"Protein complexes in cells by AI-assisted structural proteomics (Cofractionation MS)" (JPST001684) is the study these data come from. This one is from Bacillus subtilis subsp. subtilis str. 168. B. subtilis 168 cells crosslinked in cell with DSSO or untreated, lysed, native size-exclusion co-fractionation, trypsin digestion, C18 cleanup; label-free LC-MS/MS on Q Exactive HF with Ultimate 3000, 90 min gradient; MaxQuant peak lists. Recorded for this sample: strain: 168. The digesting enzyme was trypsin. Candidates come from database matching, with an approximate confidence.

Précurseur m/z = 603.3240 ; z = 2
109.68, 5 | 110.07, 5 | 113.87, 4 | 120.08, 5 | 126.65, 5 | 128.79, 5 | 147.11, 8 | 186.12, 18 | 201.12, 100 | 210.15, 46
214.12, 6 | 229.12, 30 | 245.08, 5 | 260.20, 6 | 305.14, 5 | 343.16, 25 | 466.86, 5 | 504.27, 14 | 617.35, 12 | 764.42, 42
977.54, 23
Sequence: DINVFIDELK
Conf.: high, 99%
Chemical formula: C55H88N12O18
Error: -0.4 ppm
Explained intensity: 79%
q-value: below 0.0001
Protein: Transcriptional repressor NrdR (nrdR, Q45549)
Organism: Bacillus subtilis
Precursor neutral mass: 1204.633 Da
Residues the ladder does not order: D1-I2, D7-E8
Peaks accounted for: {"147.11": "y(1)", "260.20": "y(2)", "504.27": "y(4)", "617.35": "y(5)", "764.42": "y(6)", "977.54": "y(8)", "229.12": "b(2)", "343.16": "b(3)", "201.12": "a(2)", "186.12": "internal-NV-28", "214.12": "internal-NV", "245.08": "internal-DE", "120.08": "imm(F)"}